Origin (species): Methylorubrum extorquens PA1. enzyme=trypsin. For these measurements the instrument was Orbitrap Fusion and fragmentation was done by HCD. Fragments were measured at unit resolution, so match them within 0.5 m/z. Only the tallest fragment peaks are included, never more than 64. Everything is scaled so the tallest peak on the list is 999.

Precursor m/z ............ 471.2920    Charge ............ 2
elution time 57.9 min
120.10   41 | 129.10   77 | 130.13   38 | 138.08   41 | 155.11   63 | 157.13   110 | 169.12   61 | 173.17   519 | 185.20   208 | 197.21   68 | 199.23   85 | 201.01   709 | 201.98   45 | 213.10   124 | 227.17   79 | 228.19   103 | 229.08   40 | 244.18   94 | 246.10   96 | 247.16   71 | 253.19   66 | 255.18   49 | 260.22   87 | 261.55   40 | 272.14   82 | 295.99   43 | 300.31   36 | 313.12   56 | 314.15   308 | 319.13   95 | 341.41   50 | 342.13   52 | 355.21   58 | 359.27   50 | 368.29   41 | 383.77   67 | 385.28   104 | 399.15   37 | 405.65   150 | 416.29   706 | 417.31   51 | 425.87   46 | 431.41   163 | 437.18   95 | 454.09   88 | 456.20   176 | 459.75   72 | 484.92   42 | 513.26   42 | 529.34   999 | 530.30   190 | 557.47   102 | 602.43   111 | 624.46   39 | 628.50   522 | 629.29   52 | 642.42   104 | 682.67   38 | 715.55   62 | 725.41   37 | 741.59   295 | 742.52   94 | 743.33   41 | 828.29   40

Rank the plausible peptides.
#1 AELVLGLAR: almost certain, 99%

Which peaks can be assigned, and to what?
* 246.10 = y2
* 359.27 = y3
* 416.29 = y4
* 529.34 = y5
* 628.50 = y6
* 741.59 = y7
* 201.01 = b2
* 314.15 = b3
* 157.13 = y1-H2O
* 228.19 = y2-H2O
* 342.13 = y3-NH3
* 399.15 = y4-NH3
* 173.17 = a2
* 385.28 = a4
* 417.31 = y4 isotope
* 530.30 = y5 isotope
* 742.52 = y7 isotope